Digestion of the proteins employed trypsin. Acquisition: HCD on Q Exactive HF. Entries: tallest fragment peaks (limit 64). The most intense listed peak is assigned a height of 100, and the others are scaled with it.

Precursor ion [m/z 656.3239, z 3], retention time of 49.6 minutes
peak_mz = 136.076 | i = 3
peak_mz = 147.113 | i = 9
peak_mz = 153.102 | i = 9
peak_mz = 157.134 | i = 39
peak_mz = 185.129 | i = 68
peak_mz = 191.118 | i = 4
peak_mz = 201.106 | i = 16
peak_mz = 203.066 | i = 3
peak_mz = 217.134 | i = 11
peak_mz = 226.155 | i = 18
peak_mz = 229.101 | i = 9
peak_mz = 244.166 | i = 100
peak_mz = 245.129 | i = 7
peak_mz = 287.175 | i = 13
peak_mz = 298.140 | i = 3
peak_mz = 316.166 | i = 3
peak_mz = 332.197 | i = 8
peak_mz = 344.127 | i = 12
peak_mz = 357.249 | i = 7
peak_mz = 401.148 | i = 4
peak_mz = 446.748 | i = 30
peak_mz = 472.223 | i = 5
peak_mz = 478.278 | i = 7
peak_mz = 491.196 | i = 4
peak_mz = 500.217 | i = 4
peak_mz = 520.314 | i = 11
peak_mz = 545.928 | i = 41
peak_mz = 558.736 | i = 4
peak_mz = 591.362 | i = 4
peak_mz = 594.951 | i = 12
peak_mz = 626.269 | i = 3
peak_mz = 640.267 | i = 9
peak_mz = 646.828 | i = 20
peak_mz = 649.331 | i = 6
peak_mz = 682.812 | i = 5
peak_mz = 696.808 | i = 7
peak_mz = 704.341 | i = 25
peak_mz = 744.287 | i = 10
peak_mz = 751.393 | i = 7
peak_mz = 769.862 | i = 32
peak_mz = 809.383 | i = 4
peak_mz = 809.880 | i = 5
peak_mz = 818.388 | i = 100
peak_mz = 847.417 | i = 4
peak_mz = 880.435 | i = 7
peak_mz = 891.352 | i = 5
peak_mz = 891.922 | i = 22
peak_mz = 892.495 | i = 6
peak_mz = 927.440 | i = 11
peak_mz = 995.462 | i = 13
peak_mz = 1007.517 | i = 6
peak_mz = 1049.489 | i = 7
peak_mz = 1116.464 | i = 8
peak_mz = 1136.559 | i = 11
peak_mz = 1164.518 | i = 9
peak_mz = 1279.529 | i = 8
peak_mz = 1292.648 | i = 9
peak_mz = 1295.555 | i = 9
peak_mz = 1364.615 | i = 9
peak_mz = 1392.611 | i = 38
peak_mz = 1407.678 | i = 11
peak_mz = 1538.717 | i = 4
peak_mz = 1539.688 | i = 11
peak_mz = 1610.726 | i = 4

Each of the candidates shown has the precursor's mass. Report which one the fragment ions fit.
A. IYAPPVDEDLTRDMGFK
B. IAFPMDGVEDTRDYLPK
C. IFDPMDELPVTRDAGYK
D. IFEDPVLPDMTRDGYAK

IAFPMDGVEDTRDYLPK, option B.

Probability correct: 0.99
Matched peaks:
136.08 → immonium Y
147.11 → y1
157.13 → a2
185.13 → b2
201.11 → internal PM-CO
217.13 → internal FP-CO
226.16 → y2-H2O
229.10 → internal PM
244.17 → y2
245.13 → internal FP
316.17 → internal AFP
332.20 → b3
344.13 → internal PMD
357.25 → y3
401.15 → internal PMDG
446.75 → y7²⁺
491.20 → internal FPMD
500.22 → internal PMDGV
520.31 → y4
545.93 → y14³⁺
594.95 → y15³⁺
646.83 → y11²⁺
704.34 → y12²⁺
769.86 → y13²⁺
809.38 → y14-H2O²⁺
809.88 → y14-NH3²⁺
818.39 → y14²⁺
891.92 → y15²⁺
892.50 → y7
927.44 → y16²⁺
1007.52 → y8
1136.56 → y9
1292.65 → y11
1407.68 → y12
1538.72 → y13
1610.73 → b14